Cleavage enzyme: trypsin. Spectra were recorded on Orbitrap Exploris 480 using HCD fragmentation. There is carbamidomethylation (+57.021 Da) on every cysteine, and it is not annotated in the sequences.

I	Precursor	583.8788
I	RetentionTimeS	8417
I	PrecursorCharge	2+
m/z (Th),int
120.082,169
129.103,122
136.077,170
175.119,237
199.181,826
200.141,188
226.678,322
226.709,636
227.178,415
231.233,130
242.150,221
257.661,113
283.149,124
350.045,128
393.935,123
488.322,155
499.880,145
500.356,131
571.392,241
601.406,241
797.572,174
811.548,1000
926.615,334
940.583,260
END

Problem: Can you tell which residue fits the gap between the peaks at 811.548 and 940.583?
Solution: The distance between the peaks is 129.035, which fits the residue mass of glutamate (E), 129.043.

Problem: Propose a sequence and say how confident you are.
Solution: LLEPLLSIIR
Match confidence: 99%
Next best: none found

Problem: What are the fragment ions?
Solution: y1 at 175.119 | y4 at 488.322 | y5 at 601.406 | y7 at 811.548 | y8 at 940.583 | b2 at 227.178 | a2 at 199.181

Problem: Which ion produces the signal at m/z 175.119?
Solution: You are looking at y1 at m/z 175.119, which corresponds to the last residue (R), charge 1+.

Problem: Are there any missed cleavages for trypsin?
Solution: Zero missed sites.

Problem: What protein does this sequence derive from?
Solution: Myb-binding protein 1A (MYBBP1A, Q9BQG0), residues 848 to 857.